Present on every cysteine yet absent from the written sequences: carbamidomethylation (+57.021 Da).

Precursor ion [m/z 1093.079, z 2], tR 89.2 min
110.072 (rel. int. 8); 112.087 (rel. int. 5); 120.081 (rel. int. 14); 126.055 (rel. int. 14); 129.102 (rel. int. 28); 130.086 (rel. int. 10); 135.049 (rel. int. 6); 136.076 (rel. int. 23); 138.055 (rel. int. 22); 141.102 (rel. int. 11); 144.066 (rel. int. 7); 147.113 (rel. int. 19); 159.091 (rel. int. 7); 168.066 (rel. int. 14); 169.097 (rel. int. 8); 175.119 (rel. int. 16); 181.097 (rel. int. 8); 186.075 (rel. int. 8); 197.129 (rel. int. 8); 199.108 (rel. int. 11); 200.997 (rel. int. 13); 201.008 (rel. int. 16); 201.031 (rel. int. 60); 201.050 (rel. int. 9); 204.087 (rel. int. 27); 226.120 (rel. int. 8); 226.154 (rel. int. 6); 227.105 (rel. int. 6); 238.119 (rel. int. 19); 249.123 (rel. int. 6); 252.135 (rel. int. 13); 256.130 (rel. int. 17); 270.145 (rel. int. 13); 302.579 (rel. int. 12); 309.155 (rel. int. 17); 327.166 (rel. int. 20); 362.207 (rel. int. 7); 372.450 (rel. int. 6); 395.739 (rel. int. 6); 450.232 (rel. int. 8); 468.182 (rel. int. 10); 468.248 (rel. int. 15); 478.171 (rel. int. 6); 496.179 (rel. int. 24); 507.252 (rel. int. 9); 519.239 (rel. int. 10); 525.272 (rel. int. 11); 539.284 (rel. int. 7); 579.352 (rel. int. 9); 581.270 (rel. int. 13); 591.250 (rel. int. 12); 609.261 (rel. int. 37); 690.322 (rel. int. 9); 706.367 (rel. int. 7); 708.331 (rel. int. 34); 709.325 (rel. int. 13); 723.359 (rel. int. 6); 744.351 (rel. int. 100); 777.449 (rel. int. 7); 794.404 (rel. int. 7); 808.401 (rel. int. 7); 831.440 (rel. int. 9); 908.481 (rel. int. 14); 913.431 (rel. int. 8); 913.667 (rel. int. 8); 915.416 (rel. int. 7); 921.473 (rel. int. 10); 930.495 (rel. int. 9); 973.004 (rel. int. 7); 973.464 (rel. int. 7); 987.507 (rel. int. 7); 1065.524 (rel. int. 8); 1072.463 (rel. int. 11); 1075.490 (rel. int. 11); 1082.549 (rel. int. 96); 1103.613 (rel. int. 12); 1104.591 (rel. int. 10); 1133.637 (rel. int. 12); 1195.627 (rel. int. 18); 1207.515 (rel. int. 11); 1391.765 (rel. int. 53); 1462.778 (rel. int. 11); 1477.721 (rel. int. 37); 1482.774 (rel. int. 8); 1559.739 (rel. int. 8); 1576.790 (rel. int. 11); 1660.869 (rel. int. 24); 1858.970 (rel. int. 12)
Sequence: APSAPTPTAPVIPLQPQNEEK [very high, 99%]
Calculated mass: 2184.1426 Da | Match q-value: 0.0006 | Protein: Ubiquitin-fold modifier-conjugating enzyme 1 (GEV33_014357, A0A8J6GYG4) | Position in protein: 662-682 | Residues the ladder does not order: A1-P2, P5-T6, P7-T8, P10-V11, P13-Q15, P16-Q17, N18-E20
Assignments:
y1-18	129.102
y1-17	130.086
a2	141.102
y1	147.113
b2	169.097
b3-18	238.119
int(APT-18)	252.135
b3	256.130
int(APT)	270.145
b4-18	309.155
b4	327.166
int(PTPTA)	468.248
b6-18	507.252
y4	519.239
b6	525.272
int(PTAPVI)	579.352
b8	723.359
y6	744.351
b9	794.404
y17-17^2	921.473
y9-17	1065.524
y9	1082.549
b12	1103.613
y10	1195.627
y12	1391.765
y13	1462.778
y15	1660.869
y17	1858.970

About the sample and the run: The sample was prepared from Tenebrio molitor. Recorded for this sample: material: ovary; time: 1 days post-eclosion. The protease used was trypsin. For these measurements the instrument was Q Exactive HF and fragmentation was done by HCD.